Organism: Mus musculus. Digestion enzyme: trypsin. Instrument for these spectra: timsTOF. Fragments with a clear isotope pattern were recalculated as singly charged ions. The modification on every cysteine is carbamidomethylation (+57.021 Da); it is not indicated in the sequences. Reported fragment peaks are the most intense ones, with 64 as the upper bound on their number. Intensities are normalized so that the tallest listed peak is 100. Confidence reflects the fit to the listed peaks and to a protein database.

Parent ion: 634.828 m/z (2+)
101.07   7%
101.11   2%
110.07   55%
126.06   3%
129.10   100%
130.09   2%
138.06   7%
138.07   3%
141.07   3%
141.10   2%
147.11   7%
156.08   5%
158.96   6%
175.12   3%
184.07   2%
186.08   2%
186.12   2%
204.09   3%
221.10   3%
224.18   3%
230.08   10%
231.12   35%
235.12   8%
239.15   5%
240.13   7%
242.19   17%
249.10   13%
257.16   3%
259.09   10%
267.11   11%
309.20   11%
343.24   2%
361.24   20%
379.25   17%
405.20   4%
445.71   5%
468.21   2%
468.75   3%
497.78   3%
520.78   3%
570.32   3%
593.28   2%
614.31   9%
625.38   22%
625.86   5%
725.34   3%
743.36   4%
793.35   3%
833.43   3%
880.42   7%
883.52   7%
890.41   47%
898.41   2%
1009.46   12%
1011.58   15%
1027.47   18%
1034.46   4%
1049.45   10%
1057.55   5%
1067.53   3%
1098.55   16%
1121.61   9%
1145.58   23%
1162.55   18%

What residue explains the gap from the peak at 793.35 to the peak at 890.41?
Measured gap 97.06 versus residue mass 97.05: a match to proline (P).

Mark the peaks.
405.20,y3
593.28,y5
793.35,y7
890.41,y8
445.71,y8 2+
1027.47,y9
242.19,b2
379.25,b3
1121.61,b10
259.09,y2-H2O
1009.46,y9-H2O
224.18,b2-H2O
361.24,b3-H2O
614.31,internal-PAETSK
101.11,imm(K)
110.07,imm(H)

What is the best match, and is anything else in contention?
LKHPAETSKEE 0.99